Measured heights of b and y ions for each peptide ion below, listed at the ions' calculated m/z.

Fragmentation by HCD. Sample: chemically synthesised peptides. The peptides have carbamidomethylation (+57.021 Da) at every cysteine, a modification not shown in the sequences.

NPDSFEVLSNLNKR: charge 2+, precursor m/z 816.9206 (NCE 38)
175.119/455 <y1+>
212.103/383 <b2+>
303.214/98 <y2+>
327.130/114 <b3+>
414.162/140 <b4+>
417.257/133 <y3+>
422.754/17 <y7++>
472.288/25 <y8++>
530.341/112 <y4+>
561.230/22 <b5+>
610.343/32 <y10++>
644.384/200 <y5+>
653.859/34 <y11++>
690.273/93 <b6+>
711.373/18 <y12++>
731.416/855 <y6+>
759.899/59 <y13++>
789.341/20 <b7+>
844.500/999 <y7+>
943.568/757 <y8+>
1072.611/707 <y9+>
1219.679/412 <y10+>
1306.711/414 <y11+>
1421.738/180 <y12+>

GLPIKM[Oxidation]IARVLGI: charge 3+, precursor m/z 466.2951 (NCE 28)
132.102/68 <y1+>
171.113/130 <b2+>
189.123/91 <y2+>
268.166/9 <b3+>
302.207/12 <y3+>
401.276/5 <y4+>
498.805/23 <b9++>
508.818/174 <y9++>
548.339/365 <b10++>
557.377/50 <y5+>
565.360/68 <y10++>
604.881/41 <b11++>
613.886/999 <y11++>
628.414/55 <y6+>
633.392/36 <b12++>
741.498/31 <y7+>
888.534/46 <y8+>
1016.628/29 <y9+>
1095.671/7 <b10+>

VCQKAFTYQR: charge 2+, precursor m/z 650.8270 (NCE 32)
175.119/145 <y1+>
260.106/360 <b2+>
303.178/57 <y2+>
388.165/91 <b3+>
457.248/56 <y7++>
466.241/100 <y3+>
516.260/28 <b4+>
521.277/59 <y8++>
567.289/245 <y4+>
601.293/646 <y9++>
714.357/521 <y5+>
734.365/31 <b6+>
785.394/999 <y6+>
835.413/14 <b7+>
913.489/550 <y7+>
998.476/9 <b8+>
1041.548/495 <y8+>
1126.535/7 <b9+>
1201.578/30 <y9+>

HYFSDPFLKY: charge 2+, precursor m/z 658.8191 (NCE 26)
182.081/33 <y1+>
301.130/781 <b2+>
310.176/690 <y2+>
374.158/91 <b6++>
423.260/132 <y3+>
447.693/33 <b7++>
448.198/108 <b3+>
504.235/35 <b8++>
535.230/31 <b4+>
568.282/15 <b9++>
570.329/15 <y4+>
590.290/9 <y9++>
650.257/999 <b5+>
667.381/788 <y5+>
747.310/79 <b6+>
782.408/15 <y6+>
869.440/58 <y7+>
894.378/362 <b7+>
1007.462/646 <b8+>
1016.509/319 <y8+>
1135.557/17 <b9+>
1179.572/165 <y9+>

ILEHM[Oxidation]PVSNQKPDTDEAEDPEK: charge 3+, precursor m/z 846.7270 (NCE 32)
147.113/130 <y1+>
227.175/100 <b2+>
373.208/647 <y3+>
488.235/100 <y4+>
493.277/142 <b4+>
623.260/50 <y11++>
640.312/283 <b5+>
687.307/32 <y12++>
688.315/109 <y6+>
817.357/113 <y7+>
836.433/130 <b7+>
851.874/88 <y15++>
923.466/44 <b8+>
949.934/357 <y17++>
1023.452/46 <y18++>
1033.432/164 <y9+>
1037.508/55 <b9+>
1083.486/218 <b19++>
1148.459/51 <y10+>
1165.567/143 <b10+>
1245.512/999 <y11+>

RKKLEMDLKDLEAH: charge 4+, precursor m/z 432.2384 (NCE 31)
156.077/919 <y1+>
207.153/91 <b3++>
227.114/341 <y2+>
235.124/13 <y4++>
263.695/115 <b4++>
285.203/59 <b2+>
292.637/14 <y5++>
301.169/8 <b7+++>
328.216/113 <b5++>
356.156/185 <y3+>
356.685/195 <y6++>
381.562/18 <b9+++>
393.736/104 <b6++>
413.227/458 <y7++>
413.298/114 <b3+>
419.904/207 <b10+++>
438.552/7 <y11+++>
451.250/999 <b7++>
457.599/31 <b11+++>
469.241/233 <y4+>
470.740/41 <y8++>
500.613/14 <b12+++>
507.792/345 <b8++>
524.292/38 <b13+++>
526.382/47 <b4+>
536.261/66 <y9++>
571.839/52 <b9++>
584.267/622 <y5+>
600.782/50 <y10++>
629.353/59 <b10++>
655.425/58 <b5+>
657.324/15 <y11++>
685.895/19 <b11++>
712.362/89 <y6+>
721.371/7 <y12++>
750.416/16 <b12++>
786.465/29 <b6+>
825.446/11 <y7+>
901.492/72 <b7+>
940.473/17 <y8+>
1014.576/21 <b8+>

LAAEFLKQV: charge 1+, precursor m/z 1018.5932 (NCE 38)
118.086/14 <y1+>
185.128/999 <b2+>
246.145/179 <y2+>
256.166/843 <b3+>
374.240/374 <y3+>
385.208/778 <b4+>
487.324/30 <y4+>
532.277/237 <b5+>
645.361/30 <b6+>
901.514/56 <b8+>